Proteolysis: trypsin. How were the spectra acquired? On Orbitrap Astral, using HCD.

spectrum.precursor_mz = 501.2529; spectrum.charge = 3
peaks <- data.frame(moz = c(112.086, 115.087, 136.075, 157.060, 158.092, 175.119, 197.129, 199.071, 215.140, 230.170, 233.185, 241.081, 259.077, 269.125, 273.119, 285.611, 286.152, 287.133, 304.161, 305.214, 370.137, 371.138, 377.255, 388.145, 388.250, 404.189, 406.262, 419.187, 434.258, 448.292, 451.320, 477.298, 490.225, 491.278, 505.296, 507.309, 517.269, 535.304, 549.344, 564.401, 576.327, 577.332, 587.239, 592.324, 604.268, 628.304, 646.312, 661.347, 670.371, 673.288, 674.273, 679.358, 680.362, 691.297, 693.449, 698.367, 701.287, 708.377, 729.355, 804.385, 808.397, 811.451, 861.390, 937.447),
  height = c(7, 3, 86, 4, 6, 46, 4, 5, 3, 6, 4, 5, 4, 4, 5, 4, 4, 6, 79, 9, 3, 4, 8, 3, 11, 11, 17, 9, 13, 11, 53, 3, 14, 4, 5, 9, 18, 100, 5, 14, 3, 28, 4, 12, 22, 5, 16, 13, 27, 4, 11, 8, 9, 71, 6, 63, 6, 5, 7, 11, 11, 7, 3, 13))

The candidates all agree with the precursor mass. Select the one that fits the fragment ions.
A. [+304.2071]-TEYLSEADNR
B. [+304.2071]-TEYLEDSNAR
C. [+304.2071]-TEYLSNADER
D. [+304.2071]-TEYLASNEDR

C

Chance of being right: 0.99
Annotation: b2 (535.304); immonium Y (136.075); y2 (304.161); y6 (691.297); b3 (698.367); y1 (175.119); a3 (670.371); y5 (604.268); b1 (406.262); y4 (490.225); y7 (804.385); y6-17 (674.273); a2 (507.309); b3-18 (680.362); y3 (419.187); cleaved tag (305.214); b4 (811.451); immonium R-17 (112.086); y1-17 (158.092); y2-17 (287.133); int SNA (273.119); y5-17 (587.239); y6-18 (673.288); y2-18 (286.152); int SNAD (388.145)